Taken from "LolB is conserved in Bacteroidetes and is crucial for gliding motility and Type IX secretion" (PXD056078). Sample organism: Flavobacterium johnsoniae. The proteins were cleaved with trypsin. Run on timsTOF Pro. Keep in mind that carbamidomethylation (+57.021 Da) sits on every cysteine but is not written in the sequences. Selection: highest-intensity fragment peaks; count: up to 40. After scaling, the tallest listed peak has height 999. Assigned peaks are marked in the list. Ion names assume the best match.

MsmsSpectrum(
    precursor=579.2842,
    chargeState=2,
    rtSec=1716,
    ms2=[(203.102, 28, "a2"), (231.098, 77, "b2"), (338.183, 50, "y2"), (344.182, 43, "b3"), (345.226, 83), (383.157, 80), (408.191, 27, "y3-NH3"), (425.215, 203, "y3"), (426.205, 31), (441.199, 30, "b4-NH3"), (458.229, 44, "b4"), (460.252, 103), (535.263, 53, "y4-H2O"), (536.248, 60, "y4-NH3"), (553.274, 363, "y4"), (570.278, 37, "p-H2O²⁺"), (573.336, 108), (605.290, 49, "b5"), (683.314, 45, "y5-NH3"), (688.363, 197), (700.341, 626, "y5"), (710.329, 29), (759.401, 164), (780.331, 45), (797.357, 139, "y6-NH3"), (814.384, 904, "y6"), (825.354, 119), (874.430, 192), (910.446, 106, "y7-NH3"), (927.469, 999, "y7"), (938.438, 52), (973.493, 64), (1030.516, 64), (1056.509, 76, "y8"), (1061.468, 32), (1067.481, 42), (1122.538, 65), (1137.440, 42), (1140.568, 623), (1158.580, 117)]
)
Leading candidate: TELNFQSYR
Probability: 0.99
Elemental formula: C51H76N14O17 | Monoisotopic mass: 1156.5513 Da | Precursor error: +2.2 ppm | From protein: DUF4266 domain-containing protein (SAMN05444388_1259, A0A1M5W903) | Position in protein: 46-54 | Neutral mass: 1156.554 Da